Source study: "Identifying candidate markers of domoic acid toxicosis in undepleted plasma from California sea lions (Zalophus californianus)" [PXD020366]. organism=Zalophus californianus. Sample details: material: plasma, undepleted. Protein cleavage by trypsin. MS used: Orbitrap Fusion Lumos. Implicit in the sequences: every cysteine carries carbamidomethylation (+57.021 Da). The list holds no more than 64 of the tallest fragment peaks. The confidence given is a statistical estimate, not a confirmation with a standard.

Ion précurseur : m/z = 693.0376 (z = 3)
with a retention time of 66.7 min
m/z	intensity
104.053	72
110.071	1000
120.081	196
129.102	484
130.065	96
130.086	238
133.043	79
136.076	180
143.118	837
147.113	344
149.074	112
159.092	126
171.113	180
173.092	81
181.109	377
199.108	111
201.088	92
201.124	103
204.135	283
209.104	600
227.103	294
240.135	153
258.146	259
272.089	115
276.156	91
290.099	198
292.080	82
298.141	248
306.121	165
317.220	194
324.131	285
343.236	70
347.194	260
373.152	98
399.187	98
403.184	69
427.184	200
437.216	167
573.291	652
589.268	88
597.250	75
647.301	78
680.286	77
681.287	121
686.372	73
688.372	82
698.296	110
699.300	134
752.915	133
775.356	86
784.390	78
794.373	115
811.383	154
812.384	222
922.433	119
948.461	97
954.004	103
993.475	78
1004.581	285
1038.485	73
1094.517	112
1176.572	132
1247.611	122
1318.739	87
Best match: GISSDLWGEKPNISYIIGK, 0.90
Modified residues: none
Molecular formula: C95H149N23O29
Precursor mass error: +0.9 ppm
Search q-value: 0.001
Protein's organism: Zalophus californianus
Measured neutral mass: 2076.091 Da
Order not fixed by the main ion series: G1-I2, S4-L6, G8-K10, P11-I16
Matched peaks:
* 143.118 = a_2
* 573.291 = b_6
* 129.102 = y_1-H2O
* 147.113 = y_1
* 1004.581 = y_9
* 204.135 = y_2
* 258.146 = b_3
* 130.086 = y_1-NH3
* 290.099 = internal-SSD
* 317.220 = y_3
* 136.076 = Imm-Y
* 171.113 = b_2
* 240.135 = b_3-H2O
* 752.915 = y_13²⁺
* 159.092 = Imm-W
* 272.089 = internal-SSD-H2O
* 954.004 = y_17²⁺
* 373.152 = internal-WGE
* 1318.739 = y_12
* 688.372 = internal-PNISYI
* 403.184 = internal-ISSD